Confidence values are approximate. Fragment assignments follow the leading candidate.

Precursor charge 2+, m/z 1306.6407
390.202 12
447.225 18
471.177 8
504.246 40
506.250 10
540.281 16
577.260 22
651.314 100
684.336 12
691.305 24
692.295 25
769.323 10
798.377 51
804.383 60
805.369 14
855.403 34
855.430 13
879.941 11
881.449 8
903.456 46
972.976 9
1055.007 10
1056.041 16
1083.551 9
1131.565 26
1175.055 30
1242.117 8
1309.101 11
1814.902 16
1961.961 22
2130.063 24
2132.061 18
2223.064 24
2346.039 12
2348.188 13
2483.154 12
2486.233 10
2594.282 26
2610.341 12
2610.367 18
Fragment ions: 577.260 y5, 691.305 y6, 804.383 y7, 903.456 y8, 1131.565 y10, 1814.902 y16, 1961.961 y17, 1055.007 y18^2, 2223.064 y20, 1242.117 y22^2, 390.202 b3, 447.225 b4, 504.246 b5, 651.314 b6, 798.377 b7, 855.403 b8, 972.976 y17-NH3^2
ID: [Acetyl]-SFLGGFFGPIC[Propionamide]EIDIVLNDGETR
P(correct): 0.99
Modifications: acetylation on the N-terminus and propionamide on C11
Mass error: +1.5 ppm
Stretches of unproven order: F2-L3, P9-I13, D14-I15, D19-R23

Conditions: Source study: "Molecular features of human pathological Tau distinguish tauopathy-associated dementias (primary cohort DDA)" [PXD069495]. The sample material stems from Homo sapiens. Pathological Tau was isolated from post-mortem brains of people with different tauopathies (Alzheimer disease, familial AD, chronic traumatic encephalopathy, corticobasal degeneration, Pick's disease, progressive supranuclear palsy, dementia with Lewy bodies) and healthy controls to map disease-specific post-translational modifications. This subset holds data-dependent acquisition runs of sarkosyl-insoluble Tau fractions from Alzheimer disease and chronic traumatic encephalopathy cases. Conditions of this sample: material: cerebral cortex; clinical group: chronic traumatic encephalopathy; extract: sarkosyl-insoluble fraction. Proteolytic enzyme: trypsin. Instrument = timsTOF Pro.